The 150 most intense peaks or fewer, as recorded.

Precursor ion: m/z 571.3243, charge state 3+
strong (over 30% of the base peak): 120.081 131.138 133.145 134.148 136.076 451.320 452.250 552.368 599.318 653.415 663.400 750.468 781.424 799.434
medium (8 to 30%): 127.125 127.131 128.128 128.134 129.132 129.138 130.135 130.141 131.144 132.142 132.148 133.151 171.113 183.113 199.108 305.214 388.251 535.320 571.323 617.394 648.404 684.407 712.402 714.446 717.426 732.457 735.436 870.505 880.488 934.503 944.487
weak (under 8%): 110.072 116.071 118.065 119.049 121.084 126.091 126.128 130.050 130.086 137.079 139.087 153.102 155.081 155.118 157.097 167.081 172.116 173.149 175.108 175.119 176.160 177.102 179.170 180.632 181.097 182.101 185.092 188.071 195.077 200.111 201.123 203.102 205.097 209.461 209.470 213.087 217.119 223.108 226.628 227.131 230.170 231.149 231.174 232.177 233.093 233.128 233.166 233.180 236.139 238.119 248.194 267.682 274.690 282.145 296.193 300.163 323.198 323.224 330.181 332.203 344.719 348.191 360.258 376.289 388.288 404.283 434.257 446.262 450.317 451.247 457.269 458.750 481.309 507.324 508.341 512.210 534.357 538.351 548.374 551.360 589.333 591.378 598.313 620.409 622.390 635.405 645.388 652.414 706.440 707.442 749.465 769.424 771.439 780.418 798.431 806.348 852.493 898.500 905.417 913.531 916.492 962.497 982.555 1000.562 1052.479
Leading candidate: (tmtpro)-M(ox)FLSYPTTK(tmtpro)
Est. probability: 99%
Elemental formula: C67[13C]14H128N12[15N]4O21S
Calculated mass: 1710.9512 Da
Matched intensity: 81%
Bonds covered: 8 of 8
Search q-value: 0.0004
Source protein: Hemoglobin subunit alpha-A-like (LOC103065867, A0A9F2MWP2)
Organism: Python bivittatus
Neutral mass: 1710.951 Da
Residues the ladder does not order: none
What each peak is: imm(F) (120.081); imm(F) isotope (121.084); reporter ion (126.128); reporter ion (127.125); reporter ion (127.131); reporter ion (128.128); reporter ion (128.134); reporter ion (129.132); reporter ion (129.138); reporter ion (130.135); reporter ion (130.141); reporter ion (131.138); reporter ion (131.144); reporter ion (132.142); reporter ion (132.148); reporter ion (133.145); reporter ion (133.151); reporter ion (134.148); imm(Y) (136.076); imm(Y) isotope (137.079); internal-PT-CO (171.113); internal-PT-CO isotope (172.116); internal-TT-CO (175.108); internal-PT-H2O (181.097); internal-PT-H2O isotope (182.101); internal-LS-H2O (183.113); internal-TT-H2O (185.092); internal-PT (199.108); internal-PT isotope (200.111); internal-LS (201.123); internal-TT (203.102); y2-H2O++ (267.682); intact tag (305.214); internal-FLS-H2O (330.181); internal-FLS (348.191); y1+ (451.320); b1+ (452.250); y5++ (457.269); y2-H2O+ (534.357); b2-CH4SO+ (535.320); y2+ (552.368); parent+++ (571.323); b2+ (599.318); y3-H2O+ (635.405); b3-CH4SO+ (648.404); y3+ (653.415); a3+ (684.407); b3+ (712.402); y4-H2O+ (732.457); b4-CH4SO+ (735.436); y4+ (750.468); a4+ (771.439); b4-H2O+ (781.424); b4+ (799.434); b5-CH4SO+ (898.500); y5+ (913.531); a5+ (934.503); b5-H2O+ (944.487); b5+ (962.497); y6-H2O+ (982.555); y6+ (1000.562)

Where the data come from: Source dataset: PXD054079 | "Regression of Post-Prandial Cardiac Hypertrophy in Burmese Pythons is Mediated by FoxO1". Sample species: Python bivittatus. Conditions of this sample: material: heart ventricle tissue; mixed: pooled feeding timepoints (TMT multiplex). Enzyme: trypsin. Run on Q Exactive HF-X. Multiply charged fragments may be listed at their singly charged m/z, since the data were charge-deconvoluted.